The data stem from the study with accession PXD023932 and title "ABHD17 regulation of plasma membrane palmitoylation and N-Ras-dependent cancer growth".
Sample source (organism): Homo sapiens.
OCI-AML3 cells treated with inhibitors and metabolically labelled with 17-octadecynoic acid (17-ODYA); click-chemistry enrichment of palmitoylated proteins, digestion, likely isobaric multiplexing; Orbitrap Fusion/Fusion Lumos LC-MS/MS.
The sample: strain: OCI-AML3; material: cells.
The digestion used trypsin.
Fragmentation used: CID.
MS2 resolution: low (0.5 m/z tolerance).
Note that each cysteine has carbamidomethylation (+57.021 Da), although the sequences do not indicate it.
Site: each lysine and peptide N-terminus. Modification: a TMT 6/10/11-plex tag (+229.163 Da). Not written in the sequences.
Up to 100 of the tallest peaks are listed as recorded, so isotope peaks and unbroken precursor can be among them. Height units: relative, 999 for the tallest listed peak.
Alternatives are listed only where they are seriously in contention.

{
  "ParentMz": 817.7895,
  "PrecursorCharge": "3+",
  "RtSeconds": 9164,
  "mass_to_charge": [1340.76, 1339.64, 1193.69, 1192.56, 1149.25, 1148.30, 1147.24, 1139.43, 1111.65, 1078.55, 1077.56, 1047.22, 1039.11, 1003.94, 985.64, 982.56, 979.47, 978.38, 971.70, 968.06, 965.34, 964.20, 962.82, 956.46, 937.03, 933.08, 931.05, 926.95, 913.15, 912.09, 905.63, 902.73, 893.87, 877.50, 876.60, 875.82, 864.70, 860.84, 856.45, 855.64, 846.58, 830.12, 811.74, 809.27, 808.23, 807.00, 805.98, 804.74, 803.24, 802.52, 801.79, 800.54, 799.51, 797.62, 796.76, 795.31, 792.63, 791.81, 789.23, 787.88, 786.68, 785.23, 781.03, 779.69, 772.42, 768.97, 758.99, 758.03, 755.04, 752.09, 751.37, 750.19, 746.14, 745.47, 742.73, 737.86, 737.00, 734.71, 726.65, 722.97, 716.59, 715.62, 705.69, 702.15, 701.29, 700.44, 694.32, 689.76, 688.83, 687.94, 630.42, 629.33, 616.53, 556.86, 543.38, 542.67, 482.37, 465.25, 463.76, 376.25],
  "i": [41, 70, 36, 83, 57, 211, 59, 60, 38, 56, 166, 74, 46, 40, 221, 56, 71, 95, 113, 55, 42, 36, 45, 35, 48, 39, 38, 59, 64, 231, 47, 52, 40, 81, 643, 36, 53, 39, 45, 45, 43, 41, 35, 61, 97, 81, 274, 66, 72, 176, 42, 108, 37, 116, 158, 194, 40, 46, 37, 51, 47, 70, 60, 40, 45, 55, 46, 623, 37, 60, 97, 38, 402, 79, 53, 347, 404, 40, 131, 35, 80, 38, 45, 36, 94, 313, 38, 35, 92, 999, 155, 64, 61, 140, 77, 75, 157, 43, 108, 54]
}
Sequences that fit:
1) EKPLWFDVYDAFPPLR, firm
PTMs: only the fixed ones | Theoretical neutral mass: 2450.3404 Da | Mass error: +2.6 ppm | Bond coverage: 10 of 15 | Organism: Homo sapiens | Precursor neutral mass: 2450.347 Da
Labelled peaks:
y4+ 482.37
y5+ 629.33
y6+ 700.44
y8+ 978.38
y9+ 1077.56
y10+ 1192.56
y11+ 1339.64
y15++ 1047.22
b2+ 716.59
b4++ 463.76
b5++ 556.86
b6++ 630.42
b7++ 687.94
b10++ 876.60
b11++ 912.09
b12++ 985.64
y6+ 13C 701.29
y8+ 13C 979.47
y9+ 13C 1078.55
y10+ 13C 1193.69
y11+ 13C 1340.76